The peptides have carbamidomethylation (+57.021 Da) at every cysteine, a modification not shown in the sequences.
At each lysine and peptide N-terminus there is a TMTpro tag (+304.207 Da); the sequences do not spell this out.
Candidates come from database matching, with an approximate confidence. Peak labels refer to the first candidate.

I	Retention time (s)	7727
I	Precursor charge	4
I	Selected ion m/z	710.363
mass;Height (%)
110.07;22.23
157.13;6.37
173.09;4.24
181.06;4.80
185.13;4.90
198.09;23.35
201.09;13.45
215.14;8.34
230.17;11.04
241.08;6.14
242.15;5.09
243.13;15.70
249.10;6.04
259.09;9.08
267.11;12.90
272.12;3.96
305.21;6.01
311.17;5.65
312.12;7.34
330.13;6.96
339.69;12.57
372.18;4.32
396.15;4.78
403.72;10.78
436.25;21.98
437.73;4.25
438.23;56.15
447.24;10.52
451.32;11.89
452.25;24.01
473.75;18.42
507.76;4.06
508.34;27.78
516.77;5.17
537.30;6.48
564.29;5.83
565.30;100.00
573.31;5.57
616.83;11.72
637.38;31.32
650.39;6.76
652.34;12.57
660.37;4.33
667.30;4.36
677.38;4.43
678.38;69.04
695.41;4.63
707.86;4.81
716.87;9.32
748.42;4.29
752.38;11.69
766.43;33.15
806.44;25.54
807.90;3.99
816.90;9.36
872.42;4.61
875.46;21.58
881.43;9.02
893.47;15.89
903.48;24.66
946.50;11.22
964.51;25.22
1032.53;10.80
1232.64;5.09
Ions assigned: y1 (451.32); y2 (508.34); y3 (637.38); y4 (766.43); y5 (903.48); y5(2+) (452.25); y6 (1032.53); y6(2+) (516.77); y7(2+) (573.31); y8 (1232.64); y8(2+) (616.83); y9(2+) (652.34); y10(2+) (716.87); y11(2+) (752.38); y12(2+) (816.90); y13(2+) (881.43); b1 (436.25); b2 (565.30); b3 (678.38); b4 (806.44); b5 (893.47); b6 (964.51); y4-H2O (748.42); y6-H2O(2+) (507.76); y10-H2O(2+) (707.86); y12-H2O(2+) (807.90); y13-H2O(2+) (872.42); b3-H2O (660.37); b5-H2O (875.46); b6-H2O (946.50); a2 (537.30); a3 (650.39); internal AL-CO (157.13); internal EA-CO (173.09); internal AL (185.13); internal EA (201.09); internal EL-CO (215.14); internal EE-H2O (241.08); internal LQ (242.15); internal EL (243.13); internal EH-H2O (249.10); internal EE (259.09); internal EH (267.11); internal AEA (272.12); internal EEA-H2O (312.12); internal EEA (330.13); internal LEE (372.18); internal EHE (396.15); immonium H (110.07); whole tag (305.21)
Peptide: MELQSALEEAEASLEHEEGK
Match probability: 0.99
Theoretical neutral mass: 2837.4250 Da
Intensity explained: 80%
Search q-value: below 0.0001
Stretches of unproven order: none

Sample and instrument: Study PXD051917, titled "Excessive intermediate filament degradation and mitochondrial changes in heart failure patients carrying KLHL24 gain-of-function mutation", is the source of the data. Organism: Homo sapiens. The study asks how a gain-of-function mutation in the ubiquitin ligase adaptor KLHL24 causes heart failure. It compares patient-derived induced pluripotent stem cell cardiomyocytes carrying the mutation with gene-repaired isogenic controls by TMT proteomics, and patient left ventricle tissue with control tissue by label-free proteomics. Digested with trypsin. The measurements used Orbitrap Exploris 480 as the mass spectrometer and HCD for fragmentation.